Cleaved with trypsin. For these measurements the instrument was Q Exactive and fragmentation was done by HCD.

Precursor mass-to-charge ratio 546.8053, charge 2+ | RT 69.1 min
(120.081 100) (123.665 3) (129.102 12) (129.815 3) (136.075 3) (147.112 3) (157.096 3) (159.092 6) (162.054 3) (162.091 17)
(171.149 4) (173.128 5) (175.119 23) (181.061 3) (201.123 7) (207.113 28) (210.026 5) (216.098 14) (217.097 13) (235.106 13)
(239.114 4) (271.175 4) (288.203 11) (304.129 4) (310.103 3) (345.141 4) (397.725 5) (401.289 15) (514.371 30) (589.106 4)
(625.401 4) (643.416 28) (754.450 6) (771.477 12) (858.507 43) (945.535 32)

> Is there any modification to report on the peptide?
No modifications to list.

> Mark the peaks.
mz,ion
175.119,y1 +R
288.203,y2 +I
771.477,y7
858.507,y8 +S
945.535,y9 +S
235.106,b2 +FS
271.175,y2-NH3
754.450,y7-NH3
217.097,b2-H2O
304.129,b3-H2O
207.113,a2
173.128,internal SL-CO
201.123,internal SL
120.081,imm. F

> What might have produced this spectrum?
FSSSSLVPIR
Confidence in the match: confident

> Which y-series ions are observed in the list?
y1, y2, y7, y8 and y9.

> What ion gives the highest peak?
m/z 120.081, ion imm. F, the immonium ion of phenylalanine.